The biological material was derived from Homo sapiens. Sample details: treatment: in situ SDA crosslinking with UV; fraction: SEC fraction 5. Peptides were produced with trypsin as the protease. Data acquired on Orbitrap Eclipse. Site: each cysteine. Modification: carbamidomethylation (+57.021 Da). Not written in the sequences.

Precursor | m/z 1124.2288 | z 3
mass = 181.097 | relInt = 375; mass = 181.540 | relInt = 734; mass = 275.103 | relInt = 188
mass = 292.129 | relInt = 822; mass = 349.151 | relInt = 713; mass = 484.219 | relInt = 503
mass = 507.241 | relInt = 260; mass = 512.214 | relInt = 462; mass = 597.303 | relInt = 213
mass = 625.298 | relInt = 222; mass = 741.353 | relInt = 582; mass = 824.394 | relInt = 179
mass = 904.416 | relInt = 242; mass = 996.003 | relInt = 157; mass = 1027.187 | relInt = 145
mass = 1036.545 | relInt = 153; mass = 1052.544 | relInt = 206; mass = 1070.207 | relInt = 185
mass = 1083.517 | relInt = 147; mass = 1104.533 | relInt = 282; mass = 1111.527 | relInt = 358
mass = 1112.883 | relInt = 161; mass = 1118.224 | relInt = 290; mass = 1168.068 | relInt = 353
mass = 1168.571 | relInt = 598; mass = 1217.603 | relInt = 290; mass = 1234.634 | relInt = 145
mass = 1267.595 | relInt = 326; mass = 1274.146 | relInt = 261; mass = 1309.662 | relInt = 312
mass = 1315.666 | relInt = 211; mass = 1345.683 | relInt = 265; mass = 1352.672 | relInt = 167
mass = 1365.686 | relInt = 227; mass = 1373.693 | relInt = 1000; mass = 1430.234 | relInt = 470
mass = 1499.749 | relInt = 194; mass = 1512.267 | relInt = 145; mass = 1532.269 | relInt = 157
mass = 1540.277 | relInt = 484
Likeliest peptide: YQGYIGAALVLGGVDVTGPHLYSIYPHGSTDK with a sodium ion in place of a proton (+21.982 Da) (unlocalised)
Reliability: 0.90
Neutral mass: 3369.665 Da
Explained peaks:
mass = 181.097 | relInt = 375 | assignment = unassigned; mass = 181.540 | relInt = 734 | assignment = unassigned; mass = 275.103 | relInt = 188 | assignment = b2-NH3
mass = 292.129 | relInt = 822 | assignment = b2; mass = 349.151 | relInt = 713 | assignment = b3; mass = 484.219 | relInt = 503 | assignment = a4
mass = 507.241 | relInt = 260 | assignment = y5; mass = 512.214 | relInt = 462 | assignment = b4; mass = 597.303 | relInt = 213 | assignment = a5
mass = 625.298 | relInt = 222 | assignment = b5; mass = 741.353 | relInt = 582 | assignment = y7; mass = 824.394 | relInt = 179 | assignment = b8
mass = 904.416 | relInt = 242 | assignment = y8; mass = 996.003 | relInt = 157 | assignment = b20²⁺; mass = 1027.187 | relInt = 145 | assignment = y30³⁺
mass = 1036.545 | relInt = 153 | assignment = b10; mass = 1052.544 | relInt = 206 | assignment = b21²⁺; mass = 1070.207 | relInt = 185 | assignment = unassigned
mass = 1083.517 | relInt = 147 | assignment = unassigned; mass = 1104.533 | relInt = 282 | assignment = y10; mass = 1111.527 | relInt = 358 | assignment = y21²⁺
mass = 1112.883 | relInt = 161 | assignment = unassigned; mass = 1118.224 | relInt = 290 | assignment = precursor-H2O³⁺; mass = 1168.068 | relInt = 353 | assignment = y22²⁺
mass = 1168.571 | relInt = 598 | assignment = y22²⁺+i; mass = 1217.603 | relInt = 290 | assignment = y23²⁺; mass = 1234.634 | relInt = 145 | assignment = unassigned
mass = 1267.595 | relInt = 326 | assignment = y11; mass = 1274.146 | relInt = 261 | assignment = y24²⁺; mass = 1309.662 | relInt = 312 | assignment = y25²⁺
mass = 1315.666 | relInt = 211 | assignment = b25²⁺; mass = 1345.683 | relInt = 265 | assignment = unassigned; mass = 1352.672 | relInt = 167 | assignment = unassigned
mass = 1365.686 | relInt = 227 | assignment = unassigned; mass = 1373.693 | relInt = 1000 | assignment = y27²⁺; mass = 1430.234 | relInt = 470 | assignment = y28²⁺
mass = 1499.749 | relInt = 194 | assignment = b15; mass = 1512.267 | relInt = 145 | assignment = unassigned; mass = 1532.269 | relInt = 157 | assignment = unassigned
mass = 1540.277 | relInt = 484 | assignment = y30²⁺